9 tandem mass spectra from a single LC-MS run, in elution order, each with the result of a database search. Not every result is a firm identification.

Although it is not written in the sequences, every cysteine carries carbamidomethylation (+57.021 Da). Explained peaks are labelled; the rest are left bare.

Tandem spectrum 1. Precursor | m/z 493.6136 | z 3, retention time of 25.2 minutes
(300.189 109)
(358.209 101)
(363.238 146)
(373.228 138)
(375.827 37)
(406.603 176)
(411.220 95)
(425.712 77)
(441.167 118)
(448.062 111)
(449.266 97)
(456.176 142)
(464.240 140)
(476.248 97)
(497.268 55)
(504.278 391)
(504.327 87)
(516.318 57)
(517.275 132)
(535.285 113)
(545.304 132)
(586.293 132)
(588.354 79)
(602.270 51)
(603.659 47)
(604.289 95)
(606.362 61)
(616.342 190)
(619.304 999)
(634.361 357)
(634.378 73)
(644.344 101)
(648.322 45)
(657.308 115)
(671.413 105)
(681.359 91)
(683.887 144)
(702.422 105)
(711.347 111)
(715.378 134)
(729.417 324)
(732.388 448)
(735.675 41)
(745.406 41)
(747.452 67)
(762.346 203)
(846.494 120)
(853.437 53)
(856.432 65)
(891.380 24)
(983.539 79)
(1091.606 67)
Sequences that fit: no reliable match

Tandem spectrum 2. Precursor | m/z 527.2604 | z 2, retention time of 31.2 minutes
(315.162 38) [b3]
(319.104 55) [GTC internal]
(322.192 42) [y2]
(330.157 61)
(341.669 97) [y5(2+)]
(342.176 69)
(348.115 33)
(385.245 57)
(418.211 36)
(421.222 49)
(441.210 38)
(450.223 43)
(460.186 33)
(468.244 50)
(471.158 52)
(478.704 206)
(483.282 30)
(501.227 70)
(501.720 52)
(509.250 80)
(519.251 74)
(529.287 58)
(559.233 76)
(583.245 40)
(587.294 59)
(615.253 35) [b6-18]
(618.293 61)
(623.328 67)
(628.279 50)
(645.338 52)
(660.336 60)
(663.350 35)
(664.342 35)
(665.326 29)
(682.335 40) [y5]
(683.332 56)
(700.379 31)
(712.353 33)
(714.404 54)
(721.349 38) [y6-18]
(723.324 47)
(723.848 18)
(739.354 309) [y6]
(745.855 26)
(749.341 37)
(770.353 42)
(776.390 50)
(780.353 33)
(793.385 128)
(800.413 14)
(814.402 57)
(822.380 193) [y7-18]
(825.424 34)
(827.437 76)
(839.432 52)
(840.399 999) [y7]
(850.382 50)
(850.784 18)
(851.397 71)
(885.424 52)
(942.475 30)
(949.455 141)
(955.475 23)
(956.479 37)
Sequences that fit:
  NVTGTCVFR, 0.45

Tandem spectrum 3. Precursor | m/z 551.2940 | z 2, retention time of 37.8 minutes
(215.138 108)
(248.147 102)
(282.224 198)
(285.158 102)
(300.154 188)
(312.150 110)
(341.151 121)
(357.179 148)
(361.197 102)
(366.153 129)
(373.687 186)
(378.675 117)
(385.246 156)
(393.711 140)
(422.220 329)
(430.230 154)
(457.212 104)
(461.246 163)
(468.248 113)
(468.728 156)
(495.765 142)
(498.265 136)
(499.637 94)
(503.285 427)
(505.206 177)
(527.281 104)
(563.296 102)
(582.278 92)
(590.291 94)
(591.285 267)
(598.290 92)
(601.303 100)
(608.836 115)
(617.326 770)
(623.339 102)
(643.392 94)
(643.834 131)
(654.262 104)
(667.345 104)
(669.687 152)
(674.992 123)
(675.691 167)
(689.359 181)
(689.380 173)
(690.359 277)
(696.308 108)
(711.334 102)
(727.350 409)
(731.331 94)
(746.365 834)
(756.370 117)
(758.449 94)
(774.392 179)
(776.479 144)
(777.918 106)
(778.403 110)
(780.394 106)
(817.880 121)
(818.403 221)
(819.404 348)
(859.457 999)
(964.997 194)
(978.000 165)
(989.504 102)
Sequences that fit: not identified

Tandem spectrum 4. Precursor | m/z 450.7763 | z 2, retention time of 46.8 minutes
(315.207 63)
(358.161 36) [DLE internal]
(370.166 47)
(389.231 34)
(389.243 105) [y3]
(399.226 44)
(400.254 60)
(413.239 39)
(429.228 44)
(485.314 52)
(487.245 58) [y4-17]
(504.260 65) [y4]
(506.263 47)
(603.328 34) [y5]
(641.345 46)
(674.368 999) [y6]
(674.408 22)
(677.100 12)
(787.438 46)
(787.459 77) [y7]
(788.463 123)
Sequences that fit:
  IIAVDLEK, 0.90
Theoretical neutral mass: 899.5328 Da | Share of listed intensity explained: 67% | Bonds covered: 5 of 7 | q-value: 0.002

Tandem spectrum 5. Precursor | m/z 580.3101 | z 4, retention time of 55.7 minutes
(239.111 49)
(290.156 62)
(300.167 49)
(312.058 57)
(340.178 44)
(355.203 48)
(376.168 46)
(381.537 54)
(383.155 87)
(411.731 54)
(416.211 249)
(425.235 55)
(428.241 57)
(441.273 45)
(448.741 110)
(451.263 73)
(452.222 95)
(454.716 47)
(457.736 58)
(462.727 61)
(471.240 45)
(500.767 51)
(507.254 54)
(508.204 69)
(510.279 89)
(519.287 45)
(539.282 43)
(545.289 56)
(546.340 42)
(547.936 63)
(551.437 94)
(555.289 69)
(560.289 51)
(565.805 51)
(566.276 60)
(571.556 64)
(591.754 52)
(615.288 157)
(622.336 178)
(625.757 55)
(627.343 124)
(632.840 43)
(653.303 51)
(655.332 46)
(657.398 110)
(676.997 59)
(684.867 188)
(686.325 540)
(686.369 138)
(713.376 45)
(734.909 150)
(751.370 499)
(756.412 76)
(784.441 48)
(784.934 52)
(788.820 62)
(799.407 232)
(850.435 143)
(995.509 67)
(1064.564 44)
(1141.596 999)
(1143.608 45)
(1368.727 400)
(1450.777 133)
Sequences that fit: no peptide assigned
Several fragments fit a peptide of similar m/z: HITVNGEVVNIPSYHLKPGDK [z=4] - y4 at 416.211; b4 at 451.263; y6 at 657.398; b7 at 751.370; y10 at 1141.596; y12 at 1368.727

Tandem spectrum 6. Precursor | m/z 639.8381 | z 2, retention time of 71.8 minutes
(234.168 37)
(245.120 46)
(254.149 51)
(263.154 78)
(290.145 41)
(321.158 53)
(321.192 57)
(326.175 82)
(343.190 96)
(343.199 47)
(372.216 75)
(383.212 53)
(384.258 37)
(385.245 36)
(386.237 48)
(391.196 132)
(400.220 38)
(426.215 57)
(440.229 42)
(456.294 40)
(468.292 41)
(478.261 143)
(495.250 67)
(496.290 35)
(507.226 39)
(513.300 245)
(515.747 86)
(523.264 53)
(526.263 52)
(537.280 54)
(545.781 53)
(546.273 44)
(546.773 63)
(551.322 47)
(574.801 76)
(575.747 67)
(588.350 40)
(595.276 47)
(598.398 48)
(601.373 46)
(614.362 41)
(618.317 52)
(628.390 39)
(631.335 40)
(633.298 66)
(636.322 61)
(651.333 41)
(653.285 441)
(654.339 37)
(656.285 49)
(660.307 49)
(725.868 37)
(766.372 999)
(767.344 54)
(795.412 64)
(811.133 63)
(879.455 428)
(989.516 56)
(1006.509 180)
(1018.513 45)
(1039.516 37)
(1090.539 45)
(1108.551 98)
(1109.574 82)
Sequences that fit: unidentified

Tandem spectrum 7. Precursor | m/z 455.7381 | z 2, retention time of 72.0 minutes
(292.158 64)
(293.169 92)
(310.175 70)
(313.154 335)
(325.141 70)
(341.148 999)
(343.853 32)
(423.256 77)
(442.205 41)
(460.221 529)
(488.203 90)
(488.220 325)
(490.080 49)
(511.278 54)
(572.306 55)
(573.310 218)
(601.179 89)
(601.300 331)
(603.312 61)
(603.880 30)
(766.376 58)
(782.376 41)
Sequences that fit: not identified

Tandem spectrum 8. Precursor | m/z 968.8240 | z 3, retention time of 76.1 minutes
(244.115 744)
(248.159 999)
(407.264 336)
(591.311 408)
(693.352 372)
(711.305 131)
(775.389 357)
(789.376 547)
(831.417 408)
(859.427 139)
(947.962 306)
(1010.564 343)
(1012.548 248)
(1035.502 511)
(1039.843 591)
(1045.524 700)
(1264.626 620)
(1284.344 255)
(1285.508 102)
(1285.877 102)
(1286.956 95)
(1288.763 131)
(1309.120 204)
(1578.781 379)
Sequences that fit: none found

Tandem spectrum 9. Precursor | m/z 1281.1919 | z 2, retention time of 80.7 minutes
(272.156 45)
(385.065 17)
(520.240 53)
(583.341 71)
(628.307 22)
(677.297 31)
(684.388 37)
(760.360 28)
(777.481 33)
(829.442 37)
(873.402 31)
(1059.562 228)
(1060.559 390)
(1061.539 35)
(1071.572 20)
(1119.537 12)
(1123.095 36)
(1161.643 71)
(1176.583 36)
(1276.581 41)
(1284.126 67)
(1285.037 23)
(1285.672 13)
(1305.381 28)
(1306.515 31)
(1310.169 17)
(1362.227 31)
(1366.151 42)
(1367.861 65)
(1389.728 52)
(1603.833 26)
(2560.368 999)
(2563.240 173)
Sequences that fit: no peptide assigned

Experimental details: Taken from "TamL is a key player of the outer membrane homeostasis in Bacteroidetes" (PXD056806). The sample originates from Flavobacterium johnsoniae. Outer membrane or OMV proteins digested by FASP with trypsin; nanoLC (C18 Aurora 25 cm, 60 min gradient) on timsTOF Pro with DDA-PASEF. For digestion, trypsin was used. Acquired on timsTOF Pro.